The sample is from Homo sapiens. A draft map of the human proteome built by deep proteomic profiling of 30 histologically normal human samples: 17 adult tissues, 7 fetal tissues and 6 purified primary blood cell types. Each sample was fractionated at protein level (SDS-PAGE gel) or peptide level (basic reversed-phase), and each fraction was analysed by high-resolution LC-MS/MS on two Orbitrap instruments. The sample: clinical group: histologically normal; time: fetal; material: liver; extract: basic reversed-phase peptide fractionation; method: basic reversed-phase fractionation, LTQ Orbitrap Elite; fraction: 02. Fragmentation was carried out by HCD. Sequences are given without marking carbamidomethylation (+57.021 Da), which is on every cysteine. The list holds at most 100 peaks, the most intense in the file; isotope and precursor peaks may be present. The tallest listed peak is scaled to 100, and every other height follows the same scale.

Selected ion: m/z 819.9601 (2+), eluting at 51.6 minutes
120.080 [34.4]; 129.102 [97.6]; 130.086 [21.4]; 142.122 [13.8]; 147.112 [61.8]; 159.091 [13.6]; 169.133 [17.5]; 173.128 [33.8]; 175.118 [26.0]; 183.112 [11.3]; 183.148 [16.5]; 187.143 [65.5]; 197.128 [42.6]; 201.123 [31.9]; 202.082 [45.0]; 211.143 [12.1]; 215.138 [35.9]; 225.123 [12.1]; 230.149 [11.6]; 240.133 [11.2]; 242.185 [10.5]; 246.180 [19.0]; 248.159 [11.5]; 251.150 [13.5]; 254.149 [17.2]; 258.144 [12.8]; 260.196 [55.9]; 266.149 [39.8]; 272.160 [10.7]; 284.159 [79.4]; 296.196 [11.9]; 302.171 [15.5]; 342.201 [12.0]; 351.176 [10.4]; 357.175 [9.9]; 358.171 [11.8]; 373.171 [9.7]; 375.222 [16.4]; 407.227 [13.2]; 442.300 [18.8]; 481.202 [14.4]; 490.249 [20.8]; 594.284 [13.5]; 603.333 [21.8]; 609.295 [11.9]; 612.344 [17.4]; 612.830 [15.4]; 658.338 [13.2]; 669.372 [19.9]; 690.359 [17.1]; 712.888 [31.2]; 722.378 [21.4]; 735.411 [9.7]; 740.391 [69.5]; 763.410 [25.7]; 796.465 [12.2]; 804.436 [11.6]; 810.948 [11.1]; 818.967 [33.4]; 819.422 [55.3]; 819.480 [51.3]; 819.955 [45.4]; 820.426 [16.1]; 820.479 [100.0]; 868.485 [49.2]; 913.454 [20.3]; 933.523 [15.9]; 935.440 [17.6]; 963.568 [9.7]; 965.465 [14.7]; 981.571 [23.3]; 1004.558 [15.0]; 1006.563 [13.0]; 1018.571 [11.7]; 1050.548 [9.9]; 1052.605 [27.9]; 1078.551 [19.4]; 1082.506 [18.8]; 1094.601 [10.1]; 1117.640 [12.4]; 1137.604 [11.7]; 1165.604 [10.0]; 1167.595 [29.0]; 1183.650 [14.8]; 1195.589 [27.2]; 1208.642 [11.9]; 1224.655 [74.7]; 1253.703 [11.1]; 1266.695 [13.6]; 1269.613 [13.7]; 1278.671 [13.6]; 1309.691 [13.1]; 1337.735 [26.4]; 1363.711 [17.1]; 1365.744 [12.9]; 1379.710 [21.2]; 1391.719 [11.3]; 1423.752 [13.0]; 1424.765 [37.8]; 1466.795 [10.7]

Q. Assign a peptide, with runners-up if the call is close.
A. LTSLGDAIKHLDDLK, almost certain

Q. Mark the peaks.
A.
129.102,y1-H2O
130.086,y1-NH3
147.112,y1
173.128,internal-SL-CO
183.112,internal-SL-H2O
187.143,a2
197.128,b2-H2O
201.123,internal-SL
215.138,b2
240.133,internal-SLG-H2O
242.185,y2-H2O
251.150,internal-HL
258.144,internal-SLG
260.196,y2
284.159,b3-H2O
302.171,b3
357.175,internal-LGDA
373.171,internal-SLGD
375.222,y3
481.202,internal-HLDD
490.249,y4
603.333,y5
612.830,y11++
658.338,b7
669.372,y12++
690.359,b13++
712.888,y13++
722.378,y6-H2O
740.391,y6
763.410,y14++
810.948,prec-H2O++
819.955,prec++
868.485,y7
981.571,y8
1018.571,b10-H2O
1052.605,y9
1224.655,y11
1337.735,y12
1379.710,b13
1424.765,y13

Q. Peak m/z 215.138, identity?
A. mz=215.138; ion=b2; description=the first 2 residues (LT), charge 1+